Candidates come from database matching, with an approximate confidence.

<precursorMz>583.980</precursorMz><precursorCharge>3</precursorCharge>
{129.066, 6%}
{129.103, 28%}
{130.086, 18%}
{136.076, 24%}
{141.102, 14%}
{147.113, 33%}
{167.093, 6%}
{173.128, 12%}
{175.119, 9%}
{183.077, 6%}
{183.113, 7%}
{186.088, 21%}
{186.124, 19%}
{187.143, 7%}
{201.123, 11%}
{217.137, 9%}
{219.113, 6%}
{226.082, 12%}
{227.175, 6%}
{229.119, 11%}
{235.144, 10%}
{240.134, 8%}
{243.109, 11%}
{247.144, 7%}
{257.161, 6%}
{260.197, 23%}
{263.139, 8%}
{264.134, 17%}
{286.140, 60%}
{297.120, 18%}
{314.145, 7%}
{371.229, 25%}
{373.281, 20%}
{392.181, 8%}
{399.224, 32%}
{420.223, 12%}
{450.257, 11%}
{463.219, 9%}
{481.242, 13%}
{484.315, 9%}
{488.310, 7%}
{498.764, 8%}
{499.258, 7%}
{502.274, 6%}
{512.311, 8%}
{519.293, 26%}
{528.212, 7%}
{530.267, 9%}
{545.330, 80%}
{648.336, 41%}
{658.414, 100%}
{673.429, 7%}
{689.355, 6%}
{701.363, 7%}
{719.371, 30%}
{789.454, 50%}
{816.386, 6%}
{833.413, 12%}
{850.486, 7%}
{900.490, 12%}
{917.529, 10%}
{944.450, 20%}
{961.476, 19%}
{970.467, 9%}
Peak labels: 147.113 = y1 | 260.197 = y2 | 373.281 = y3 | 187.143 = y3++ | 488.310 = y4 | 545.330 = y5 | 658.414 = y6 | 789.454 = y7 | 186.124 = b1 | 257.161 = b2 | 420.223 = b3 | 519.293 = b4 | 648.336 = b5 | 719.371 = b6 | 833.413 = b7 | 961.476 = b8 | 481.242 = b8++ | 129.103 = y1-H2O | 130.086 = y1-NH3 | 900.490 = y8-NH3 | 450.257 = y8-H2O++ | 240.134 = b2-NH3 | 701.363 = b6-H2O | 816.386 = b7-NH3 | 944.450 = b8-NH3 | 186.088 = int(AN) | 201.123 = int(VE-CO) | 227.175 = int(LI) | 229.119 = int(VE) | 235.144 = int(YV-CO) | 243.109 = int(NQ) | 263.139 = int(YV) | 286.140 = int(LGD) | 314.145 = int(ANQ) | 392.181 = int(YVE) | 399.224 = int(LGDL) | 463.219 = int(AYVE) | 136.076 = immonium Y
Matches:
  [+57.0215]-KAYVEANQMLGDLIK: 0.70
  K[+57.0215]AYVEANQMLGDLIK: 0.15
Localization is not certain.
Protein: Pyruvate carboxylase, mitochondrial (PC, P11498)

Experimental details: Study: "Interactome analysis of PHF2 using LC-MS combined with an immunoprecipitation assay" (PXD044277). The sample is from Homo sapiens. Sample conditions: strain: HepG2; material: cells; genotype: overexpression of Flag/SBP-tagged PHF2; extract: streptavidin affinity pull-down; treatment: bait: Flag/SBP-PHF2. Protease used: trypsin. Instrument and fragmentation method: Q Exactive, HCD.